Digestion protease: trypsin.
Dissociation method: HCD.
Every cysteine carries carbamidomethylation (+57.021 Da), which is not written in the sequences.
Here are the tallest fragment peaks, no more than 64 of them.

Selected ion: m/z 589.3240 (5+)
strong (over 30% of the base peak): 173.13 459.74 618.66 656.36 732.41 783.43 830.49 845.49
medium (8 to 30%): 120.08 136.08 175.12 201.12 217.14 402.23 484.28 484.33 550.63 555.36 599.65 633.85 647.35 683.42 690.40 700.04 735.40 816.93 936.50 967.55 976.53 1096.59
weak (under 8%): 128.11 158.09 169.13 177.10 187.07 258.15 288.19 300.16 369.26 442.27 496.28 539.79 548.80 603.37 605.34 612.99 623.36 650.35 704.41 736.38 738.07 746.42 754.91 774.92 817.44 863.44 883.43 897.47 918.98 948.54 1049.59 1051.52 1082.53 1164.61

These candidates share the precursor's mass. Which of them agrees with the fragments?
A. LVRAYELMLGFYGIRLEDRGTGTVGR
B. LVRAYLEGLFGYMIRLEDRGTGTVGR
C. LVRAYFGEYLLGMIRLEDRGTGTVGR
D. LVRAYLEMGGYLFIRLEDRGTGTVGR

Chosen: A (LVRAYELMLGFYGIRLEDRGTGTVGR). Ion types: b and y; matched: 16 for A, 9 for B, 8 for C and 11 for D.

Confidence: 0.99
Peak labels: 175.12 is y1 +R, 647.35 is y7, 402.23 is y8++ +R, 459.74 is y9++ +D, 496.28 is y14+++, 550.63 is y15+++ +Y, 599.65 is y16+++ +F, 618.66 is y17+++ +G, 656.36 is y18+++ +L, 700.04 is y19+++ +M, 369.26 is b3 +LVR, 603.37 is b5 +AY, 732.41 is b6 +E, 845.49 is b7 +L, 976.53 is b8 +M, 948.54 is b16++, 158.09 is y1-NH3, 650.35 is y12-NH3++, 735.40 is y14-NH3++, 816.93 is y15-NH3++, 918.98 is y17-NH3++, 704.41 is a6, 120.08 is F immonium, 136.08 is Y immonium
Likely also present: SLGELGLEHFQAPLVR (3+, m/z 589.33): 201.12 is b2, 258.15 is b3, 484.33 is y4, 555.36 is y5, 683.42 is y6, 830.49 is y7, 967.55 is y8, 1096.59 is y9